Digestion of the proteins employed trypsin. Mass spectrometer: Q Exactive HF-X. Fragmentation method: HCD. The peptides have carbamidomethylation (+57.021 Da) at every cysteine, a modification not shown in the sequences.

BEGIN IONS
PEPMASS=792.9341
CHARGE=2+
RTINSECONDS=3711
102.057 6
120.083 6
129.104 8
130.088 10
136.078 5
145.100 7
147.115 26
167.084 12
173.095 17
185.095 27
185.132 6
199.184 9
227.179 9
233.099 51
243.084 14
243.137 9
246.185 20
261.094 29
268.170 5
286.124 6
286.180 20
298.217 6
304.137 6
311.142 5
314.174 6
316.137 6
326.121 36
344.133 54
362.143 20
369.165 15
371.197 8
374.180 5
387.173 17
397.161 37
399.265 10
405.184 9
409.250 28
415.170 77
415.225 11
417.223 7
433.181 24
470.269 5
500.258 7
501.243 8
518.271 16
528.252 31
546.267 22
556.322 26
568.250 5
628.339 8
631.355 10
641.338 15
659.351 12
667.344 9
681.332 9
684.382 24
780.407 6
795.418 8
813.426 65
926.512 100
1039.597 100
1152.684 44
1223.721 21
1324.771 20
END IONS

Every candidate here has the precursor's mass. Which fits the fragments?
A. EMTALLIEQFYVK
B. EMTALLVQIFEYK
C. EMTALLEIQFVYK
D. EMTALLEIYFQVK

The answer is EMTALLIEQFYVK, option A. The b and y ions that match come to 16 for A, 11 for B, 14 for C and 13 for D.

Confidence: 99%
Peak assignments: {"a_1": 102.057, "imm F": 120.083, "y_1-H2O": 129.104, "y_1-NH3": 130.088, "imm Y": 136.078, "internal-TA-CO": 145.100, "y_1": 147.115, "internal-TA": 173.095, "internal-AL": 185.132, "internal-LL-CO": 199.184, "internal-LL": 227.179, "a_2": 233.099, "b_2-H2O": 243.084, "internal-IE": 243.137, "y_2": 246.185, "b_2": 261.094, "internal-TAL-H2O": 268.170, "internal-MTA-H2O": 286.124, "internal-TAL": 286.180, "internal-ALL": 298.217, "internal-MTA": 304.137, "internal-FY": 311.142, "b_3-H2O": 344.133, "b_3": 362.143, "internal-IEQ": 371.197, "internal-TALL": 399.265, "a_4": 405.184, "y_3": 409.250, "b_4-H2O": 415.170, "internal-MTAL": 417.223, "b_4": 433.181, "a_5": 518.271, "b_5-H2O": 528.252, "b_5": 546.267, "y_4": 556.322, "internal-EQFY": 568.250, "a_6": 631.355, "b_6-H2O": 641.338, "b_6": 659.351, "y_5": 684.382, "y_6-H2O": 795.418, "y_6": 813.426, "y_7": 926.512, "y_8": 1039.597, "y_9": 1152.684, "y_10": 1223.721, "y_11": 1324.771}